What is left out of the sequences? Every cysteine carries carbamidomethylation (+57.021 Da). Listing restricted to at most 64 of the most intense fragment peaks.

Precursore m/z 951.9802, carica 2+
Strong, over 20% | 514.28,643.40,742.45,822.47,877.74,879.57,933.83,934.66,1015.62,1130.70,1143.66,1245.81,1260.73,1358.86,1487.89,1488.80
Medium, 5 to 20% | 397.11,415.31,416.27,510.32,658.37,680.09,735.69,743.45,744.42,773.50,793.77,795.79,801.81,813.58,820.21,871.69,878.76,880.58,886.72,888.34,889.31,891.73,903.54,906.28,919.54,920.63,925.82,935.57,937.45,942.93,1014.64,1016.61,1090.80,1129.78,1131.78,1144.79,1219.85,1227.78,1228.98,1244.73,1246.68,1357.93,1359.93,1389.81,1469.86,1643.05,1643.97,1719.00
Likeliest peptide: MQGVEIDDK[Label:13C(6)15N(2)]HVEVMVR[Label:13C(6)15N(4)]
Confidence in the match: 99%
Mods: a heavy SILAC label on K9 and a heavy SILAC label on R16
Monoisotopic mass: 1901.9458 Da
Cleavages seen: 13 of 15
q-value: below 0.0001
Protein match: DNA-directed RNA polymerase subunit beta' (rpoC, P60284)
Residues: 1061-1076
Observed mass: 1901.946 Da
What each peak is: 822.47 y(14)^2+, 879.57 y(7), 1015.62 y(8), 1245.81 y(10), 1130.70 y(9), 1358.86 y(11), 643.40 y(5), 742.45 y(6), 877.74 y(15)-H2O^2+, 1487.89 y(12), 1260.73 b(11), 1143.66 b(10)-H2O, 514.28 y(4), 1246.68 y(10) iso1, 1389.81 b(12), 1643.97 y(14), 888.34 b(8), 744.42 y(12)^2+, 813.58 y(14)-H2O^2+, 1016.61 y(8) iso1, 1359.93 y(11) iso1, 942.93 precursor-H2O^2+, 880.58 y(7) iso1, 773.50 b(7), 1131.78 y(9) iso1, 680.09 y(11)^2+, 1469.86 y(12)-H2O, 743.45 y(6) iso1, 415.31 y(3), 889.31 b(8) iso1, 886.72 y(15)^2+, 416.27 b(4), 1227.78 y(10)-H2O, 1719.00 b(15), 1144.79 b(10)-H2O iso1, 658.37 b(6)

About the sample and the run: Sample origin: Staphylococcus aureus subsp. aureus str. Newman. Proteins were proteolysed with trypsin. Spectra were acquired by CID fragmentation. MS2 resolution: low (0.5 m/z tolerance).